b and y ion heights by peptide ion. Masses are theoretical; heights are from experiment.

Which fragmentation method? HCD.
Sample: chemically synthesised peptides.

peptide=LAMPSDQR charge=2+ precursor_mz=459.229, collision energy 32
<peaks>
175.119 4 y1
185.128 37 b2
301.648 31 y5^2
303.178 44 y2
367.169 6 y6^2
418.204 2 y3
505.237 11 y4
602.289 100 y5
733.330 22 y6
804.367 13 y7
</peaks>

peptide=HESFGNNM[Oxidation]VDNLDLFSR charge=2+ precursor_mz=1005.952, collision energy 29
<peaks>
175.119 12 y1
262.151 15 y2
267.109 100 b2
354.141 20 b3
409.219 13 y3
501.209 12 b4
522.303 53 y4
558.231 7 b5
637.330 15 y5
672.274 10 b6
750.414 7 y6
786.317 8 b7
829.386 2 y14^2
864.457 38 y7
933.352 3 b8
937.423 3 y16^2
979.484 28 y8
1032.420 5 b9
1078.553 17 y9
1147.447 13 b10
1225.588 7 y10
1339.631 5 y11
1453.674 3 y12
1489.601 8 b13
1510.695 17 y13
1657.764 8 y14
1744.796 25 y15
1749.754 3 b15
1873.839 5 y16
</peaks>

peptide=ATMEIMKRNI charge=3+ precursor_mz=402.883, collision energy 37
<peaks>
132.102 16 y1
173.092 14 b2
331.194 8 y5^2
387.736 5 y6^2
402.246 54 y3
452.258 3 y7^2
530.341 33 y4
661.381 100 y5
774.465 48 y6
903.508 48 y7
1034.549 3 y8
</peaks>

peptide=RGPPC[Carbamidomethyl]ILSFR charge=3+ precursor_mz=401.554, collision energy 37
<peaks>
156.095 19 b3^2
175.119 81 y1
204.621 9 b4^2
214.130 100 b2
311.183 81 b3
322.187 15 y2
408.235 9 b4
409.219 77 y3
522.303 92 y4
568.266 65 b5
635.388 34 y5
681.350 9 b6
795.418 6 y6
</peaks>